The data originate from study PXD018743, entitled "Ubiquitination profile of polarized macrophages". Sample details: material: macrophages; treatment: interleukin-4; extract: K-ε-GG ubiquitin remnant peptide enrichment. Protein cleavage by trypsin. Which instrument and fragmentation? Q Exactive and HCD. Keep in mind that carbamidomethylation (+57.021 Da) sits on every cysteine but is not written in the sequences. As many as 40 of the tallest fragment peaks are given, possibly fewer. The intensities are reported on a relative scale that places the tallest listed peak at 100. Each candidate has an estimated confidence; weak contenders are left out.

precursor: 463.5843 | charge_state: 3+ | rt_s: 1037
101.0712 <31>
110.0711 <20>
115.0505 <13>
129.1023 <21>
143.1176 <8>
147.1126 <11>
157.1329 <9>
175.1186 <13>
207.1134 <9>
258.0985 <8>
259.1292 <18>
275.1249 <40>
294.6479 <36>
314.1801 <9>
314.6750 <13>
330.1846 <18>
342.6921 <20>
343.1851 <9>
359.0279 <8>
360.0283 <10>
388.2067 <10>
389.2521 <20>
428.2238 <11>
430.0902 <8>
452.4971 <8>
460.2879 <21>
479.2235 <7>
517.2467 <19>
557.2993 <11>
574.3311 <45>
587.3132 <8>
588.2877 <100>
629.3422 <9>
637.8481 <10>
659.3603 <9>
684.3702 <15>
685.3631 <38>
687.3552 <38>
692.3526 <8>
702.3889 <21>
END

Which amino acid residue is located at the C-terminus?
Lysine [K].

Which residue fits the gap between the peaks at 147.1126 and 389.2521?
The difference is 242.1395, which corresponds to lysine (K) with a diglycine remnant of ubiquitin, residue mass 242.1379.

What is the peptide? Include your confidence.
HHLEAVQNAK(gg)K 0.95

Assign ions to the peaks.
101.0712 (Imm-Q), 110.0711 (Imm-H), 129.1023 (y1-18), 147.1126 (y1), 259.1292 (b4^2+), 275.1249 (b2), 294.6479 (b5^2+), 314.1801 (AK(gg) internal), 343.1851 (y5-17^2+), 388.2067 (b3), 389.2521 (y2), 428.2238 (NAK(gg) internal), 460.2879 (y3), 517.2467 (b4), 557.2993 (y4-17), 574.3311 (y4), 588.2877 (b5), 659.3603 (a6), 685.3631 (y5-17), 687.3552 (b6), 702.3889 (y5)

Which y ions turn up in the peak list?
y1, y2, y3, y4 and y5.

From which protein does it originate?
Bridging integrator 2 (Bin2, D3Z6Q9), residues 154 to 164.

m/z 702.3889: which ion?
Identity of m/z 702.3889: y5 - the last 5 residues (QNAKK), charge 1+.